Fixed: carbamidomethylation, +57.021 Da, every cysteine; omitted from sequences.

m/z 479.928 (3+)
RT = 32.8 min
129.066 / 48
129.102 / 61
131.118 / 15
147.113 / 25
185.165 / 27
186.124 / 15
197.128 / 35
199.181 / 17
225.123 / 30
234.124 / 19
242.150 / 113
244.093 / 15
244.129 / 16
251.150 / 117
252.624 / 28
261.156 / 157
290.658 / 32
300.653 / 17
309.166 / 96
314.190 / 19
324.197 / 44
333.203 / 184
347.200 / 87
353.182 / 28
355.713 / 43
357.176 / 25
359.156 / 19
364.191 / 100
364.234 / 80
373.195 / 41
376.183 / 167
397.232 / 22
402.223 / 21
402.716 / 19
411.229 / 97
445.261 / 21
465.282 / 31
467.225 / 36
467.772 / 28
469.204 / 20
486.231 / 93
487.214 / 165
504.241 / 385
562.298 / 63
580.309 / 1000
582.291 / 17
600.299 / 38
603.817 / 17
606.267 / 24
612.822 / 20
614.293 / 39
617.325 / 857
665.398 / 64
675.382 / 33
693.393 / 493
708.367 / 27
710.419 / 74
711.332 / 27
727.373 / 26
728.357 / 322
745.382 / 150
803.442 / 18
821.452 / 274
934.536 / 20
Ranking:
1. LHLTDIQLQDNK [0.98]
Backbone bonds with an ion: 10 of 11
Observed mass: 1436.762 Da
Stretches of unproven order: L1-H2
Ion assignments:
129.066 / 48 "?"
129.102 / 61 "y1-H2O"
131.118 / 15 "?"
147.113 / 25 "y1"
185.165 / 27 "?"
186.124 / 15 "?"
197.128 / 35 "?"
199.181 / 17 "?"
225.123 / 30 "?"
234.124 / 19 "?"
242.150 / 113 "internal IQ"
244.093 / 15 "internal QD"
244.129 / 16 "y2-NH3"
251.150 / 117 "b2"
252.624 / 28 "y4++"
261.156 / 157 "y2"
290.658 / 32 "b5++"
300.653 / 17 "y5-NH3++"
309.166 / 96 "y5++"
314.190 / 19 "?"
324.197 / 44 "?"
333.203 / 184 "?"
347.200 / 87 "b6++"
353.182 / 28 "?"
355.713 / 43 "?"
357.176 / 25 "internal DIQ"
359.156 / 19 "y3-NH3"
364.191 / 100 "y6-H2O++"
364.234 / 80 "b3"
373.195 / 41 "y6++"
376.183 / 167 "y3"
397.232 / 22 "?"
402.223 / 21 "b7-H2O++"
402.716 / 19 "b7-NH3++"
411.229 / 97 "b7++"
445.261 / 21 "?"
465.282 / 31 "b4"
467.225 / 36 "internal HLTD"
467.772 / 28 "b8++"
469.204 / 20 "?"
486.231 / 93 "y4-H2O"
487.214 / 165 "y4-NH3"
504.241 / 385 "y4"
562.298 / 63 "b5-H2O"
580.309 / 1000 "b5"
582.291 / 17 "?"
600.299 / 38 "y5-NH3"
603.817 / 17 "?"
606.267 / 24 "?"
612.822 / 20 "?"
614.293 / 39 "?"
617.325 / 857 "y5"
665.398 / 64 "a6"
675.382 / 33 "b6-H2O"
693.393 / 493 "b6"
708.367 / 27 "?"
710.419 / 74 "?"
711.332 / 27 "?"
727.373 / 26 "y6-H2O"
728.357 / 322 "y6-NH3"
745.382 / 150 "y6"
803.442 / 18 "b7-H2O"
821.452 / 274 "b7"
934.536 / 20 "b8"

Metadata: Sample conditions: run type: standard. Fragmentation technique: HCD. Source: synthetic peptides.